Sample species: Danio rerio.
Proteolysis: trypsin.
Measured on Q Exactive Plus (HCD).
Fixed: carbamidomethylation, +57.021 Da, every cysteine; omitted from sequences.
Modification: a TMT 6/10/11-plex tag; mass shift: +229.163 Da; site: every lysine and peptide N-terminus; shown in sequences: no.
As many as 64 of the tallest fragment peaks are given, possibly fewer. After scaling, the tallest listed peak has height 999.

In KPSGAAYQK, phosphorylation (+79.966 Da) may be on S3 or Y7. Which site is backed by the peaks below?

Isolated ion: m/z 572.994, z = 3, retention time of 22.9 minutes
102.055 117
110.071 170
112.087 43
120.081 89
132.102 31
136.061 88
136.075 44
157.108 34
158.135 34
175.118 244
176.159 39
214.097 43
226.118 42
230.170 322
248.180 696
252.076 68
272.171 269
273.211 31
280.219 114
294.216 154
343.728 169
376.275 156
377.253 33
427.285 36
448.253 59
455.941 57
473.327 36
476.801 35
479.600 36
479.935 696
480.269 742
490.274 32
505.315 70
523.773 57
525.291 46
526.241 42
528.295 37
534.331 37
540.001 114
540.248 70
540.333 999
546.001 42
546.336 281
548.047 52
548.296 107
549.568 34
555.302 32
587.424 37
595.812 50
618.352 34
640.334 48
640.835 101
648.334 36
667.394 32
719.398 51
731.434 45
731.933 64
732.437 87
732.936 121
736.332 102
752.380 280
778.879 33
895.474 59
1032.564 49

Site: S3. Peptide: KPS(ph)GAAYQK. With the modification on S3 there is a fit to b5^2 at 490.274 and y3 at 667.394; with it on Y7 there is not.

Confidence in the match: 0.99
Peak annotations: 136.075 Y immonium; 230.170 cleaved tag; 294.216 b1^2; 376.275 y1; 377.253 b3-98^2; 476.801 b6-98^2; 490.274 b5^2; 540.333 precursor-98^3; 587.424 b1; 667.394 y3; 1032.564 b6-18